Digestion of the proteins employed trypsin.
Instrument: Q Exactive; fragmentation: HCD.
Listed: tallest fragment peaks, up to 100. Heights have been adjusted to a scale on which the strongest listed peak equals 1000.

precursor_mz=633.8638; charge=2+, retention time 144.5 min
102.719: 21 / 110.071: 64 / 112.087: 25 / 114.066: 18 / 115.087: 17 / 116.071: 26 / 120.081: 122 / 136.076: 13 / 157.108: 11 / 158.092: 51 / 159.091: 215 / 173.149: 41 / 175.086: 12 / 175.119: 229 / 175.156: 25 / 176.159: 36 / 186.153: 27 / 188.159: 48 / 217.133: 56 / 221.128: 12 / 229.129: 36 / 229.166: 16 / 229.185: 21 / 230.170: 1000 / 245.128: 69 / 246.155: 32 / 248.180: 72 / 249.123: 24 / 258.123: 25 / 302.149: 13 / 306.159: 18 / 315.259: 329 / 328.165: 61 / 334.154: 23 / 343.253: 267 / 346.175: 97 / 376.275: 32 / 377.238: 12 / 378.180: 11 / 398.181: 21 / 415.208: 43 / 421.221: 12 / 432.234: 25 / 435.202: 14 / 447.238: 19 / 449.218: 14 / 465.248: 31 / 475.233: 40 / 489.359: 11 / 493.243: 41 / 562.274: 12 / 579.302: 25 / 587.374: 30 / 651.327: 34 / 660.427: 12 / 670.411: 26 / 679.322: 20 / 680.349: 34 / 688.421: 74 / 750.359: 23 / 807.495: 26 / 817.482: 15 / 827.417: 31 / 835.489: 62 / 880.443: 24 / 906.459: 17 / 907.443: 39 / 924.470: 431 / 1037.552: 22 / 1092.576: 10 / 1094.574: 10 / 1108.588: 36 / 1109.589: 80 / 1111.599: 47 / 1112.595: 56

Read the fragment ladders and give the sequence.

In neutral form, the 2+ precursor at m/z 633.8638 has a mass of 1265.713 Da.

y series, C-terminal residue first, counted from water plus a proton (19.018):
y1 175.119: +156.101 = R
y2 246.155: +71.036 = A
y3 432.234: +186.079 = W
y4 579.302: +147.068 = F
y5 680.349: +101.047 = T
y6 827.417: +147.068 = F
y7 924.470: +97.053 = P
The whole peptide (MH+) lies 342.25 above the last y ion, matching L/I with the terminal +229.16

Stepping through the b ions from the N-terminus, beginning from a proton (1.007):
b1 343.253: +342.246 = L/I with the terminal +229.16
b3 587.374: +244.121 = possibly F + P, or L/I + M
b4 688.421: +101.047 = T
b5 835.489: +147.068 = F
What remains between the final b ion and the whole peptide (MH+, less water)? 413.22 = an open gap

Calculated mass 1265.712 Da; matched peptide [TMT6plex]-IPFTFWAR. Caveat: nothing in these steps tells L from I.

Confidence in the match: 99%
Identified fragments: 230.170: cleaved tag; 924.470: y7; 315.259: a1; 343.253: b1; 175.119: y1; 159.091: immonium W; 120.081: immonium F; 346.175: internal PFT; 688.421: b4; 245.128: internal PF; 835.489: b5; 328.165: internal PFT-H2O; 217.133: internal PF-CO; 158.092: y1-NH3; 415.208: y3-NH3; 493.243: internal PFTF; 907.443: y7-NH3; 229.129: y2-NH3; 680.349: y5; 246.155: y2; 827.417: y6; 587.374: b3; 670.411: b4-H2O; 807.495: a5; 112.087: immonium R-NH3; 579.302: y4; 258.123: internal WA; 432.234: y3; 249.123: internal FT; 334.154: internal FW; 750.359: internal PFTFWA; 679.322: internal PFTFW; 306.159: internal FW-CO; 906.459: y7-H2O; 817.482: b5-H2O; 435.202: internal TFW; 221.128: internal FT-CO; 660.427: a4; 562.274: y4-NH3; 157.108: y1-H2O